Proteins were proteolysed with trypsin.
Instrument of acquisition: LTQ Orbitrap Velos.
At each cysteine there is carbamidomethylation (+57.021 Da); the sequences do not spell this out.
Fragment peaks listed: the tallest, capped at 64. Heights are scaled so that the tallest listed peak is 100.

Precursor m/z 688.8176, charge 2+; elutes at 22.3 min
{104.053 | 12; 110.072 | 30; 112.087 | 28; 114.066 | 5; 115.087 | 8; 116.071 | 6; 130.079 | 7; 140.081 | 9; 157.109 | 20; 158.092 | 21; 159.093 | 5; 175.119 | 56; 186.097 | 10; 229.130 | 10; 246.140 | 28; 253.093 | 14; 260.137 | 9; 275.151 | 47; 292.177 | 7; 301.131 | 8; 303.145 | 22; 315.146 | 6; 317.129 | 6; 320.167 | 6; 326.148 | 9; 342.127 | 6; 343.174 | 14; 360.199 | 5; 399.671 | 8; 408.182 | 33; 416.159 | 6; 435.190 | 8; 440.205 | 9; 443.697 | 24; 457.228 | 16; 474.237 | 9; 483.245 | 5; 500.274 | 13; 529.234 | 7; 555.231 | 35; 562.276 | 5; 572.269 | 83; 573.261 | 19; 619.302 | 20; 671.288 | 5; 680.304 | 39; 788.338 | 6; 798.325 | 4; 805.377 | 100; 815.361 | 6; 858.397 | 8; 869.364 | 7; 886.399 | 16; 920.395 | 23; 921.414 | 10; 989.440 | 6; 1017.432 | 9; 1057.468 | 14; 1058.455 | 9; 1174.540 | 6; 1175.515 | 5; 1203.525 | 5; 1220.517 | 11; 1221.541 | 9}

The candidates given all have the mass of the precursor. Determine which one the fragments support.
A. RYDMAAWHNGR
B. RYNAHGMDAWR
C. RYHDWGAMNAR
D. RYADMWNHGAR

It is C, RYHDWGAMNAR. Matched b and y ions by option: 7 for A, 5 for B, 16 for C and 5 for D.

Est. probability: 0.99
Marked peaks:
| m/z | ion |
|---|---|
| 104.05 | Imm-M |
| 110.07 | Imm-H |
| 112.09 | Imm-R-NH3 |
| 157.11 | y1-H2O |
| 158.09 | y1-NH3 |
| 159.09 | Imm-W |
| 175.12 | y1 |
| 229.13 | y2-NH3 |
| 253.09 | internal-HD |
| 292.18 | a2 |
| 301.13 | internal-YH |
| 303.15 | b2-NH3 |
| 315.15 | internal-WGA |
| 317.13 | internal-AMN |
| 320.17 | b2 |
| 343.17 | y3-NH3 |
| 360.20 | y3 |
| 399.67 | b6-NH3(2+) |
| 408.18 | b6(2+) |
| 416.16 | internal-YHD |
| 435.19 | b7-NH3(2+) |
| 440.21 | b3-NH3 |
| 443.70 | b7(2+) |
| 457.23 | b3 |
| 529.23 | y9(2+) |
| 555.23 | b4-NH3 |
| 562.28 | y5 |
| 619.30 | y6 |
| 680.30 | precursor-NH3(2+) |
| 788.34 | y7-NH3 |
| 798.33 | b6-NH3 |
| 805.38 | y7 |
| 815.36 | b6 |
| 858.40 | a7 |
| 869.36 | b7-NH3 |
| 886.40 | b7 |
| 920.40 | y8 |
| 989.44 | a8 |
| 1017.43 | b8 |
| 1057.47 | y9 |
| 1220.52 | y10 |